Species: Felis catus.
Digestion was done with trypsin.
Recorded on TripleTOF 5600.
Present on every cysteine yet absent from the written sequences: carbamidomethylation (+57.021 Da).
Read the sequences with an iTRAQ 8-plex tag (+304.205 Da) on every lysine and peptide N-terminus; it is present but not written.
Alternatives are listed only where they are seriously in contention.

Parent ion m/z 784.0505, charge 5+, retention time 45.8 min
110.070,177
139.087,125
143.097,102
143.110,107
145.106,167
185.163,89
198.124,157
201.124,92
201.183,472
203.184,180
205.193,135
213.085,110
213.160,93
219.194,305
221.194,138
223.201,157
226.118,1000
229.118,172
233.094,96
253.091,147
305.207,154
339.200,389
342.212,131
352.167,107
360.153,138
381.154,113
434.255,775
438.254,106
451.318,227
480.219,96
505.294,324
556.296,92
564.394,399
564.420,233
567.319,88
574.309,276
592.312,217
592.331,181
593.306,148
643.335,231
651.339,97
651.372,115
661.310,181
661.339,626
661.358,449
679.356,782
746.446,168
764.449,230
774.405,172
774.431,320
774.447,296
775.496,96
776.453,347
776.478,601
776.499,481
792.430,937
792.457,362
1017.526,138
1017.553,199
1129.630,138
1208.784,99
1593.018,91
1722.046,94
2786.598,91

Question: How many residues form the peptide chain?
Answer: The peptide has 27 residues.

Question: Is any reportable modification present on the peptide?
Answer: None.

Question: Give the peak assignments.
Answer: 451.32 y1 +K | 776.48 y4 +PDL | 1208.78 y5 +K | 1593.02 y9 | 1722.05 y10 +E | 2786.60 y19 | 434.26 b1 +E | 505.29 b2 +A | 592.33 b3 +S | 679.36 b4 +S | 792.43 b5 +L | 1017.55 b7 +PQ | 574.31 b3-H2O | 661.34 b4-H2O | 774.43 b5-H2O | 764.45 a5 | 339.20 int. LPQ | 381.15 int. DHQ | 480.22 int. VDHQ | 110.07 imm. H

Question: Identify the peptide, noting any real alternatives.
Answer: EASSLPQLVEMIVDHQIETGLLKPDLK, high, 99%

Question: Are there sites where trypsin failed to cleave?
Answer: None.

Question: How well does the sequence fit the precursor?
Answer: Compared with the calculated m/z (784.0505), the error amounts to +0.1 ppm.

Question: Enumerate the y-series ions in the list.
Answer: y1, y4, y5, y9, y10 and y19.

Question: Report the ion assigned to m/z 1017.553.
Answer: The signal at m/z 1017.553 is annotated b7: the first 7 residues (EASSLPQ), charge 1+.